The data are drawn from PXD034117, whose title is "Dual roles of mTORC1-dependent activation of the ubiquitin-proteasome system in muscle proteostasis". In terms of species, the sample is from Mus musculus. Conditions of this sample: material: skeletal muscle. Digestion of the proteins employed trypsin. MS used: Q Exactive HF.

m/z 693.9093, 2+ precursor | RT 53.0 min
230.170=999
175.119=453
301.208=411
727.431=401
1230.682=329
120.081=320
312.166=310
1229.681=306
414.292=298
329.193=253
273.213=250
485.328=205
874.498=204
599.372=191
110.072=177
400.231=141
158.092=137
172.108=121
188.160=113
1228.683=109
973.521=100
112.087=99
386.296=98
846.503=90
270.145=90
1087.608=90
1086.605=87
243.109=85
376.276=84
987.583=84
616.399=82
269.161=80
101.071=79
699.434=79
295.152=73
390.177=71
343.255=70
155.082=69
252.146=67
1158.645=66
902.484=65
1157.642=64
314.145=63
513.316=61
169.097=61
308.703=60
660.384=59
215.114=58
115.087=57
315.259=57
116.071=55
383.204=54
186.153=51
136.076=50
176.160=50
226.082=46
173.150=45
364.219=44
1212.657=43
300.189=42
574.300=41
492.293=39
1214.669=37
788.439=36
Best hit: [TMT6plex]-ALANQFLAPGR
Chance of being right: 99%
Also possible: none
Mods: a TMT 6/10/11-plex tag on the N-terminus; Chemical formula: C60[13C]4H104N17[15N]O16; Precursor mass error: +4.2 ppm; Share of listed intensity explained: 70%; Bonds covered: 9 of 10; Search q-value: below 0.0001; Source protein: Vesicle transport protein USE1 (Use1, Q9CQ56)
Matched peaks:
230.170,whole tag
175.119,y1+
301.208,b1+
727.431,b5+
120.081,imm. F
312.166,y3-NH3+
414.292,b2+
329.193,y3+
273.213,a1+
485.328,b3+
874.498,b6+
599.372,b4+
400.231,y4+
158.092,y1-NH3+
973.521,y9+
112.087,imm. R-NH3
386.296,a2+
846.503,a6+
1087.608,y10+ iso1
1086.605,y10+
243.109,NQ internal
987.583,b7+
101.071,imm. Q
699.434,a5+
390.177,NQF internal
155.082,PG internal
902.484,y8+
314.145,ANQ internal
513.316,y5+
169.097,AP internal
660.384,y6+
215.114,y2-NH3+
383.204,y4-NH3+
788.439,y7+